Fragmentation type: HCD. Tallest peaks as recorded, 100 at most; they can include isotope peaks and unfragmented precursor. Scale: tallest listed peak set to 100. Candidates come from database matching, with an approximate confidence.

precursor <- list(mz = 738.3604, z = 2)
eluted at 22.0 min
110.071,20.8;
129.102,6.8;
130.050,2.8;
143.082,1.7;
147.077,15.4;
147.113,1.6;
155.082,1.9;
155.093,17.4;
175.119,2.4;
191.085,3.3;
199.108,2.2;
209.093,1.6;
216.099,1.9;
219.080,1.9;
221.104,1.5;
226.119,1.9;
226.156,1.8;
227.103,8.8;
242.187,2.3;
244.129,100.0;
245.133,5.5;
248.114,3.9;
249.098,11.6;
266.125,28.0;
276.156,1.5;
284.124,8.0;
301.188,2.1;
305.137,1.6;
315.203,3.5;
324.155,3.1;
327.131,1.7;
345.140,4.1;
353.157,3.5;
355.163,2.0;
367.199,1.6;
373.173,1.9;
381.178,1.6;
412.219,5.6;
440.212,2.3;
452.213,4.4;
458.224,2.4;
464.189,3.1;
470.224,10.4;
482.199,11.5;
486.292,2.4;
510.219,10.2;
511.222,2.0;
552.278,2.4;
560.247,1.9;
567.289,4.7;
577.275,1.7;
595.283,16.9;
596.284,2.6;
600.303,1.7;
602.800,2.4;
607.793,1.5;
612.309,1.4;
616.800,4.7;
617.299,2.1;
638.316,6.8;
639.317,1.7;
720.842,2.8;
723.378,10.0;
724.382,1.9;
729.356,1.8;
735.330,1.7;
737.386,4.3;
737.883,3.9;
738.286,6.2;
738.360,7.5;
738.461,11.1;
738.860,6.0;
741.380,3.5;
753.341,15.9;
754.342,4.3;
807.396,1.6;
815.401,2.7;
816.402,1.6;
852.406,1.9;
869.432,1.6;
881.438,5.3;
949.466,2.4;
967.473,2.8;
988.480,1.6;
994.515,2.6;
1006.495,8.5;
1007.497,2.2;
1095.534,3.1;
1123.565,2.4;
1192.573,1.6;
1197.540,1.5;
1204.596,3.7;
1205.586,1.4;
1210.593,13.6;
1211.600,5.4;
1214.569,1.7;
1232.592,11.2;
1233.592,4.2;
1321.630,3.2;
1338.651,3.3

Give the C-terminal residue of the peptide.
It is glutamine (Q).

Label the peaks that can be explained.
110.071 → Imm-H
130.050 → y1-NH3
147.077 → y1
155.082 → PG internal
216.099 → QS internal
226.119 → y2-H2O
226.156 → KP internal
227.103 → y2-NH3
242.187 → IK internal
244.129 → y2
245.133 → y2 iso1
248.114 → b2-H2O
249.098 → b2-NH3
266.125 → b2
284.124 → PGE internal
324.155 → PEP internal
327.131 → QSE-H2O internal
345.140 → QSE internal
353.157 → b3
355.163 → y3-H2O
373.173 → y3
381.178 → PGEP internal
412.219 → KPGE internal
452.213 → y4-H2O
458.224 → QSEI internal
464.189 → b4-H2O
470.224 → y4
482.199 → b4
510.219 → PGEPE internal
511.222 → PGEPE internal iso1
552.278 → b10++
567.289 → a5
577.275 → b5-H2O
595.283 → b5
596.284 → b5 iso1
607.793 → b11-H2O++
616.800 → b11++
617.299 → b11++ iso1
723.378 → b6
724.382 → b6 iso1
729.356 → p-H2O++
735.330 → y7-H2O
738.360 → p++
738.860 → p++ iso1
753.341 → y7
754.342 → y7 iso1
881.438 → y8
988.480 → b9-H2O
994.515 → y9
1006.495 → b9
1007.497 → b9 iso1
1123.565 → y10
1204.596 → a11
1210.593 → y11
1211.600 → y11 iso1
1214.569 → b11-H2O
1232.592 → b11
1233.592 → b11 iso1
1321.630 → y12-NH3
1338.651 → y12

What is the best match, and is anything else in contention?
1) HQSEIKPGEPEPQ, secure, 99%